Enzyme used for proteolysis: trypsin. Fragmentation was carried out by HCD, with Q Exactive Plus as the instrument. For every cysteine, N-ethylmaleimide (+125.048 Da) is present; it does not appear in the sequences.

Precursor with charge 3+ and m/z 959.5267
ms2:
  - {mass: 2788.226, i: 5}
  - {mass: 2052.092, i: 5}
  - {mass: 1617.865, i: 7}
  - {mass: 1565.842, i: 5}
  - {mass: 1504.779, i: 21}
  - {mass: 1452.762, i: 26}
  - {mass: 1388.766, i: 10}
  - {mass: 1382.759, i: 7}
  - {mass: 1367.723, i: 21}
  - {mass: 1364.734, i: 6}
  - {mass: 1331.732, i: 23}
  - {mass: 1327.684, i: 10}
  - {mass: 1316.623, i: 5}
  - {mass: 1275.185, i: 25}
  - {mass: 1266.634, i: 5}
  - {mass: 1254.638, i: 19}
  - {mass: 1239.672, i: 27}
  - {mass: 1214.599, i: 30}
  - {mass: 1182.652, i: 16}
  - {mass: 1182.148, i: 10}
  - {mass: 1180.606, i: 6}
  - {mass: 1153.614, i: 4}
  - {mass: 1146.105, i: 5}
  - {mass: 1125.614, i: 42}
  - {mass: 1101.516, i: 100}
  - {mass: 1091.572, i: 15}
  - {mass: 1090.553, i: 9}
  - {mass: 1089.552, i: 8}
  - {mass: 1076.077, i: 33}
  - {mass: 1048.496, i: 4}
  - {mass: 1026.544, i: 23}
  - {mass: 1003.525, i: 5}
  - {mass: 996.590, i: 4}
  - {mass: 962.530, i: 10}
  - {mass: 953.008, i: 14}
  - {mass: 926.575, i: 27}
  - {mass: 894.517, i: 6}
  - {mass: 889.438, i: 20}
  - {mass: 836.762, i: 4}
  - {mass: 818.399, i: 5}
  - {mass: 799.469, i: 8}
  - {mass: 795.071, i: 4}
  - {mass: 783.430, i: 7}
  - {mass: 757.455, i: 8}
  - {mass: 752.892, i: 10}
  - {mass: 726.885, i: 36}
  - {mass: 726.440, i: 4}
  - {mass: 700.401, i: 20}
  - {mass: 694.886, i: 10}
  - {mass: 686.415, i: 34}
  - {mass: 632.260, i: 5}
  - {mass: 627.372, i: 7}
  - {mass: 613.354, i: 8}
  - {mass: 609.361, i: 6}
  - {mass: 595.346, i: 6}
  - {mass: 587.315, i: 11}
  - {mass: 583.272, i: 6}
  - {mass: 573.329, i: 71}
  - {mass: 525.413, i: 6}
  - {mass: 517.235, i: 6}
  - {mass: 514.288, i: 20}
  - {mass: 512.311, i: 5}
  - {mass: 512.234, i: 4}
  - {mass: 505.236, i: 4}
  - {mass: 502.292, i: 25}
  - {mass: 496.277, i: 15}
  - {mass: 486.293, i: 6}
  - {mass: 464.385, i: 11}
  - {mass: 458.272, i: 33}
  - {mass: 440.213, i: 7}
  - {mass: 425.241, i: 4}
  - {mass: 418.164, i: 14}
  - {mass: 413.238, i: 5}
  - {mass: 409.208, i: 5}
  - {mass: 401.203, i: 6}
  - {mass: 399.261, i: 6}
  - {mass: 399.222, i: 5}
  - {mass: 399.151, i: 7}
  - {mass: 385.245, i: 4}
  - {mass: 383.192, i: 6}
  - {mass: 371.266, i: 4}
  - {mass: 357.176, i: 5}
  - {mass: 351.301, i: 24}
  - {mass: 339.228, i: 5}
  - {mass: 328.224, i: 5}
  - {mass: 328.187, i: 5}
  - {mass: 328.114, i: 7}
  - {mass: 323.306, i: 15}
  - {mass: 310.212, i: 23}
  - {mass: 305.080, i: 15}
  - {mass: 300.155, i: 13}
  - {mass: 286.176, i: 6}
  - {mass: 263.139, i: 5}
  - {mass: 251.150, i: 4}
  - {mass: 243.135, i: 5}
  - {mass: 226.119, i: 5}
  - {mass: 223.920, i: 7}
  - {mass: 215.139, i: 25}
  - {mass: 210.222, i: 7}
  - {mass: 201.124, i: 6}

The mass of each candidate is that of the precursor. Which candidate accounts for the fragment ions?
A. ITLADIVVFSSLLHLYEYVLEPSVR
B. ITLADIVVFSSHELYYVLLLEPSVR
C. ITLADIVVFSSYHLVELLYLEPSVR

Result: A, ITLADIVVFSSLLHLYEYVLEPSVR. Matches among the b and y ions: 26 for A, 19 for B and 18 for C.

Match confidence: 90%
Peak identities:
458.272 y4
587.315 y5
700.401 y6
799.469 y7
962.530 y8
1091.572 y9
1254.638 y10
1367.723 y11
1504.779 y12
752.892 y12²⁺
1617.865 y13
953.008 y16²⁺
2052.092 y17
1026.544 y17²⁺
1076.077 y18²⁺
1125.614 y19²⁺
1182.148 y20²⁺
1239.672 y21²⁺
1275.185 y22²⁺
1331.732 y23²⁺
215.139 b2
328.224 b3
399.261 b4
514.288 b5
627.372 b6
726.440 b7
310.212 b3-H2O
496.277 b5-H2O
609.361 b6-H2O
371.266 a4
486.293 a5
286.176 internal TLA
300.155 internal LAD
328.187 internal DIV
399.222 internal ADIV
401.203 internal TLAD
413.238 internal LADI
1182.652 y20²⁺ 13C